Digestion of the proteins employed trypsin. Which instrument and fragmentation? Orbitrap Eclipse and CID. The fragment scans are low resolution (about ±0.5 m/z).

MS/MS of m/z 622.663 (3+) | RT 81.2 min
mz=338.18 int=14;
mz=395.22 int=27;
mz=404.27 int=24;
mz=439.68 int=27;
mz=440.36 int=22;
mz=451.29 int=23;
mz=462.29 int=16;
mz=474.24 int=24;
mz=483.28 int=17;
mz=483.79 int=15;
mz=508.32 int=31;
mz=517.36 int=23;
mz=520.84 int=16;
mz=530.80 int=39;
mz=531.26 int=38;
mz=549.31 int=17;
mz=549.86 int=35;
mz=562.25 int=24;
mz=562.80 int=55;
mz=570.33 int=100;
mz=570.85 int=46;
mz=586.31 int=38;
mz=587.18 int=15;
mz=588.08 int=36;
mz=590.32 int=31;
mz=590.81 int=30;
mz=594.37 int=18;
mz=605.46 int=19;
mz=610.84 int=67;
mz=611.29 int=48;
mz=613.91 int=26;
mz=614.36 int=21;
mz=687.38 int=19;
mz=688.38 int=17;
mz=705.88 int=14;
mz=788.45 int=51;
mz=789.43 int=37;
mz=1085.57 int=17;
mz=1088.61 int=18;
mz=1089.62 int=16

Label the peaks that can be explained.
y2: 338.18
y4: 586.31
y5: 687.38
y6: 788.45
y7++: 451.29
b6++: 483.28
b8++: 590.32

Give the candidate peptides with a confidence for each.
(tmtpro)-QC(cam)TLASLTTFTYR
Estimated confidence: 99%

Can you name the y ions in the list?
y2, y4, y5, y6 and y7.

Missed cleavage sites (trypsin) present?
No missed sites.

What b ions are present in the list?
b6 and b8.

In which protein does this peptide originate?
Histidine phosphatase family protein (KY5_4587, A0A291QDS7), residues 181 to 193.